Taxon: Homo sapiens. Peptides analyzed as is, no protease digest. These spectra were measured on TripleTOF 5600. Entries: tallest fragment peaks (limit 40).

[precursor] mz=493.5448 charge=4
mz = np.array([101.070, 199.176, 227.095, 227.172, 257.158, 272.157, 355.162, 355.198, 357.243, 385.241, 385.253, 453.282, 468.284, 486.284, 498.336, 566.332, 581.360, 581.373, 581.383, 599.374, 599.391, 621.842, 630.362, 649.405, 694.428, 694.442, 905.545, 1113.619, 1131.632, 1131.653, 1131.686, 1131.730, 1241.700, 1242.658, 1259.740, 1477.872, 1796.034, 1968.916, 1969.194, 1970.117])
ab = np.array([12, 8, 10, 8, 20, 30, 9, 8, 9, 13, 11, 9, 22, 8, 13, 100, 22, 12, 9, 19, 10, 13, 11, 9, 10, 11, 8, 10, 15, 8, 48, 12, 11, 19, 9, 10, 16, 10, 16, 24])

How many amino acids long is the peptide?
Its length is 17 residues.

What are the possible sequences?
* TGLLLTLQPEQKFQKVK (confidence 0.99)

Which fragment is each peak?
101.070 → immonium Q
227.172 → internal LL
257.158 → internal QK
272.157 → b_3
355.162 → internal QPE
357.243 → y_3-NH3
385.241 → b_4
453.282 → y_7 2+
468.284 → y_16 4+
498.336 → b_5
566.332 → y_9 2+
581.360 → b_6-H2O
599.374 → b_6
621.842 → y_10-NH3 2+
630.362 → y_10 2+
649.405 → y_5
694.442 → b_7-H2O
905.545 → y_7
1113.619 → y_9-H2O
1131.653 → y_9
1241.700 → y_10-H2O
1242.658 → y_10-NH3
1259.740 → y_10
1796.034 → y_15-NH3